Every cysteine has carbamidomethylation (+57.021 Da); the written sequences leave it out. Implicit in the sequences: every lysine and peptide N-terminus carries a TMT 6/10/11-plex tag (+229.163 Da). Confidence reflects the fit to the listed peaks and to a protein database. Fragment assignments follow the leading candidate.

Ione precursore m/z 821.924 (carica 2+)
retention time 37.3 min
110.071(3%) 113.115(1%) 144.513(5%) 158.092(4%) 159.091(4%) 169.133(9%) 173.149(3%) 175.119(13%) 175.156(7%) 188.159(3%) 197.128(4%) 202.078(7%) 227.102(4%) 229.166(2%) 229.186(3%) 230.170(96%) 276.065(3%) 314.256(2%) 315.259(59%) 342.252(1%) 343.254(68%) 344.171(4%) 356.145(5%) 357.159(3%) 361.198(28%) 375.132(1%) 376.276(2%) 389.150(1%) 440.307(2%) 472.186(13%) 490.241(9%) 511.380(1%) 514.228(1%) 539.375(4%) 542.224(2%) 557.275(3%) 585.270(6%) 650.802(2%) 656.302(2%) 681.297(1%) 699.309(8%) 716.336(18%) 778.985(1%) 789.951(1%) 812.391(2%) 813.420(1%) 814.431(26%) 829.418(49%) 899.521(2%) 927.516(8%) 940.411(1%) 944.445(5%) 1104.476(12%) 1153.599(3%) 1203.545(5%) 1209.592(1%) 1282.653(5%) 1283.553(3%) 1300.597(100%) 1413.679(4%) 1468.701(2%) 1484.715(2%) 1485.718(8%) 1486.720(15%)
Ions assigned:
175.12 → y1
361.20 → y2
490.24 → y3
716.34 → y5
829.42 → y6
944.45 → y7
1104.48 → y8
1203.55 → y9
1300.60 → y10
650.80 → y10^2+
343.25 → b1
440.31 → b2
539.38 → b3
814.43 → b5
927.52 → b6
1282.65 → b9
158.09 → y1-NH3
344.17 → y2-NH3
699.31 → y5-NH3
812.39 → y6-NH3
315.26 → a1
511.38 → a3
899.52 → a6
813.42 → p-NH3^2+
169.13 → internal PV-CO
197.13 → internal PV
227.10 → internal PE
276.07 → internal CD
356.15 → internal PEE
357.16 → internal PVC
375.13 → internal VCD
389.15 → internal CDI
472.19 → internal PVCD
542.22 → internal PEEW
585.27 → internal PVCDI
159.09 → immonium W
230.17 → tag ion
What it could be: {"IPVCDIPEEWR": "99%"}
Modified residues: only the fixed ones
Bond coverage: 9 of 10
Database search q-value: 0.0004
Neutral mass: 1641.833 Da

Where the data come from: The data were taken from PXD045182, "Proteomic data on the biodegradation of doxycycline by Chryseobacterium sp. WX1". The sample comes from Chryseobacterium sp. P567. Conditions of this sample: strain: WX1; material: cells; time: 24 h; medium: doxycycline degradation medium. Digestion of the proteins employed trypsin. Fragmentation: HCD; instrument: Orbitrap Exploris 480.